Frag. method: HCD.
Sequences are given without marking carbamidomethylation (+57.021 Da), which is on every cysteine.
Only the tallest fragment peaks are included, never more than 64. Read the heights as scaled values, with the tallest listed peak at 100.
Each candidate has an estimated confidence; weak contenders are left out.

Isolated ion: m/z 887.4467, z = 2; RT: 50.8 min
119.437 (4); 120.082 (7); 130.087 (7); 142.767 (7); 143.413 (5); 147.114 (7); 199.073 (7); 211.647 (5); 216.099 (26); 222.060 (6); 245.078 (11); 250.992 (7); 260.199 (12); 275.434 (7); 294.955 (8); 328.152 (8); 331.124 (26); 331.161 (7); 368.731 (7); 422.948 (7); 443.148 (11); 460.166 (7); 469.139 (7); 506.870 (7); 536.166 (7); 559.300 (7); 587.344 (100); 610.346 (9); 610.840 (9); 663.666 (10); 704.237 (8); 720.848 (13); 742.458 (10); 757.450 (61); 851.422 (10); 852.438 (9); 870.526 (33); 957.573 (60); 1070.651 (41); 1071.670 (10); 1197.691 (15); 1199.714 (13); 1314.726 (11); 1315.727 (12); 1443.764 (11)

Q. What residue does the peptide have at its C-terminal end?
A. K = lysine.

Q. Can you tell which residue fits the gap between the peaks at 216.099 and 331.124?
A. A residue mass of 115.027, that of aspartate (D), matches the observed gap of 115.025.

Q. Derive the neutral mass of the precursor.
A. Subtract 1.00728 from the m/z and multiply the result by 2: 1772.879 Da.

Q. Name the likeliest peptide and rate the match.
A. TNDEDELSLGLPTELK
Posterior probability: 0.99

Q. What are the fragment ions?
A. 587.344 -> y5 | 757.450 -> y7 | 957.573 -> y9 | 1070.651 -> y10 | 870.526 -> y8 | 216.099 -> b2 | 331.124 -> b3 | 1199.714 -> y11 | 1315.727 -> y12 M+1 | 260.199 -> y2 | 1443.764 -> y13 | 1314.726 -> y12 | 443.148 -> b4-NH3 | 245.078 -> internal DE | 704.237 -> b6 | 328.152 -> internal PTE | 460.166 -> b4 | 130.087 -> y1-NH3 | 147.114 -> y1 | 199.073 -> b2-NH3

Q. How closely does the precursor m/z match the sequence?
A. m/z (calc) = 887.4413; error = +6.1 ppm.